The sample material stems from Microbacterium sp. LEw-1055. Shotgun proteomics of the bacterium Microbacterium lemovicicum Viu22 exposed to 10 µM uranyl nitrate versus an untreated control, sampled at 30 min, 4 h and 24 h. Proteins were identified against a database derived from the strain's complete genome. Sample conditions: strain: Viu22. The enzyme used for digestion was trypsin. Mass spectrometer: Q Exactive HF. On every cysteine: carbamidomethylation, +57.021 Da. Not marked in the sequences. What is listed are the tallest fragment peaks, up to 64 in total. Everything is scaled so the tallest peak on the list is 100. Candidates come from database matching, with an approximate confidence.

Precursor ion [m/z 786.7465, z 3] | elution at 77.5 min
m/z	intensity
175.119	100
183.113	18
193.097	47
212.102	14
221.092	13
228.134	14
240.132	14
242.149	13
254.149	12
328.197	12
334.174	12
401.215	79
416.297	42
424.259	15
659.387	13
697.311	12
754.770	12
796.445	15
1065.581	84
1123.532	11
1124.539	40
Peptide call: GVAGALLATGFGYDPATHAGDLKR
Confidence: 0.90
Chemical formula: C105H164N30O32 | Theoretical neutral mass: 2357.2128 Da | Share of listed intensity explained: 58% | Backbone bonds with an ion: 6 of 23 | Measured neutral mass: 2357.218 Da | Order taken from the database: G1-A3, G4-D14, P15-T17, A19-D21, L22-K23
Identified fragments: y1 175.119, int GY-CO 193.097, int GY 221.092, b3 228.134, int GAL 242.149, y3 416.297, y6 659.387, y7 796.445, y10 1065.581